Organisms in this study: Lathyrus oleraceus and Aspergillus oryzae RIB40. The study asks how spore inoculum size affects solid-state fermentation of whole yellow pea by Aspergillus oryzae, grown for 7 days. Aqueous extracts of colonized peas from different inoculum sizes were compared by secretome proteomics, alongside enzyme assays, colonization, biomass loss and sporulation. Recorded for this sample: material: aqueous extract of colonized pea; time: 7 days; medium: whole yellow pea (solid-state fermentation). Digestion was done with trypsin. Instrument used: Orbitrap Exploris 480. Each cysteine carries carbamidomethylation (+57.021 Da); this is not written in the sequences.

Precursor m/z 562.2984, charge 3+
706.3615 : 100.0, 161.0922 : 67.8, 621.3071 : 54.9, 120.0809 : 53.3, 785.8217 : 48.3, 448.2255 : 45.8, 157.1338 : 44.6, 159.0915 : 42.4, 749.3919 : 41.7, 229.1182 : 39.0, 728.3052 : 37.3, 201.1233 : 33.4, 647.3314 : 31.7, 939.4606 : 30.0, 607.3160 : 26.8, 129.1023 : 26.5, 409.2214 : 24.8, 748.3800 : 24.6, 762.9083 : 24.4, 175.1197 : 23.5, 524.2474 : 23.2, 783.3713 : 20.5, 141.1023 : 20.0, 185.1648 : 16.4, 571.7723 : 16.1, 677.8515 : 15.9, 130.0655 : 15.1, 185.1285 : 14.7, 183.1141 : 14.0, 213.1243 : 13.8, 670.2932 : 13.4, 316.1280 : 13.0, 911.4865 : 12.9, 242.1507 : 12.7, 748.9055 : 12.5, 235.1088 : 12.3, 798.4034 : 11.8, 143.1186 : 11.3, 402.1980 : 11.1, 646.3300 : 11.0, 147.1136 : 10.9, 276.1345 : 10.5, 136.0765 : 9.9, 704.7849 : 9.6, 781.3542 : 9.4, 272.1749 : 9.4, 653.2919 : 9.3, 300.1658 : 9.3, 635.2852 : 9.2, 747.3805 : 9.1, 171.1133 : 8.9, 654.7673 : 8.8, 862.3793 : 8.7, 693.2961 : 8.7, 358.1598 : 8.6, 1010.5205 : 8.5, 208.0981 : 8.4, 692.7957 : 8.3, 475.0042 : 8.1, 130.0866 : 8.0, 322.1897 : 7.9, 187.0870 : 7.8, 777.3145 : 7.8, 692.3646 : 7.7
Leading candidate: KTGN(+0.98)AGARPACGVIGIAA
Match probability: 0.85
Alternatives: something else, probability 0.15
Elemental formula: C70H121N23O23S; Error: +0.4 ppm; Intensity explained: 24%; Measured neutral mass: 1683.873 Da; Order not shown by the fragments: K1-N4, A5-G12
Peaks accounted for:
706.3615 : 100.0 "b_15(2+)", 161.0922 : 67.8 "y_2", 621.3071 : 54.9 "b_13(2+)", 120.0809 : 53.3 "?", 785.8217 : 48.3 "?", 448.2255 : 45.8 "?", 157.1338 : 44.6 "?", 159.0915 : 42.4 "?", 749.3919 : 41.7 "?", 229.1182 : 39.0 "?", 728.3052 : 37.3 "?", 201.1233 : 33.4 "?", 647.3314 : 31.7 "?", 939.4606 : 30.0 "?", 607.3160 : 26.8 "?", 129.1023 : 26.5 "?", 409.2214 : 24.8 "?", 748.3800 : 24.6 "?", 762.9083 : 24.4 "b_16(2+)", 175.1197 : 23.5 "?", 524.2474 : 23.2 "?", 783.3713 : 20.5 "?", 141.1023 : 20.0 "?", 185.1648 : 16.4 "?", 571.7723 : 16.1 "b_12(2+)", 677.8515 : 15.9 "b_14(2+)", 130.0655 : 15.1 "?", 185.1285 : 14.7 "?", 183.1141 : 14.0 "?", 213.1243 : 13.8 "b_2-NH3", 670.2932 : 13.4 "?", 316.1280 : 13.0 "?", 911.4865 : 12.9 "?", 242.1507 : 12.7 "int(GIA)", 748.9055 : 12.5 "?", 235.1088 : 12.3 "?", 798.4034 : 11.8 "?", 143.1186 : 11.3 "?", 402.1980 : 11.1 "b_4", 646.3300 : 11.0 "?", 147.1136 : 10.9 "?", 276.1345 : 10.5 "?", 136.0765 : 9.9 "?", 704.7849 : 9.6 "?", 781.3542 : 9.4 "?", 272.1749 : 9.4 "?", 653.2919 : 9.3 "?", 300.1658 : 9.3 "?", 635.2852 : 9.2 "?", 747.3805 : 9.1 "?", 171.1133 : 8.9 "?", 654.7673 : 8.8 "?", 862.3793 : 8.7 "?", 693.2961 : 8.7 "?", 358.1598 : 8.6 "?", 1010.5205 : 8.5 "?", 208.0981 : 8.4 "?", 692.7957 : 8.3 "?", 475.0042 : 8.1 "?", 130.0866 : 8.0 "?", 322.1897 : 7.9 "?", 187.0870 : 7.8 "?", 777.3145 : 7.8 "?", 692.3646 : 7.7 "?"